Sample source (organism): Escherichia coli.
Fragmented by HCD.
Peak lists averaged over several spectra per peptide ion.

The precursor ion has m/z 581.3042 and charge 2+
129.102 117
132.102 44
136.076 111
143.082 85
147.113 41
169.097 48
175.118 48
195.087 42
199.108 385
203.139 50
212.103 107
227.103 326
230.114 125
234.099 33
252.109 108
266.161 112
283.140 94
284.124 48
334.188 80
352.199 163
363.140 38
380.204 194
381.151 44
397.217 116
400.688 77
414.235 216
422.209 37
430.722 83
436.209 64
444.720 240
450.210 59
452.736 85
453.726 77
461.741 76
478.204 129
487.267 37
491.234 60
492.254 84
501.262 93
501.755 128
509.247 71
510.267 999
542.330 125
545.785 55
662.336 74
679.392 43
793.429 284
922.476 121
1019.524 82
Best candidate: AAPEGGHKPNAL
How sure: very high, 99%
Modifications: none
Elemental formula: C50H80N16O16
Theoretical neutral mass: 1160.5938 Da
Backbone bonds with an ion: 9 of 11
Order taken from the database: P9-N10
What each peak is:
y1	132.10
b2	143.08
int. AP	169.10
int. GH	195.09
int. PE-CO	199.11
y2	203.14
int. PN	212.10
int. PE	227.10
int. GGH	252.11
int. HK	266.16
int. PNA	283.14
int. PEG	284.12
int. GGHK	380.20
int. EGGH	381.15
y8 2+	397.22
y4	414.24
y9-H2O 2+	452.74
y9 2+	461.74
int. PEGGH	478.20
y10-H2O 2+	501.26
y10-NH3 2+	501.76
y10 2+	510.27
y5	542.33
y11 2+	545.79
y6	679.39
y8	793.43
y9	922.48
y10	1019.52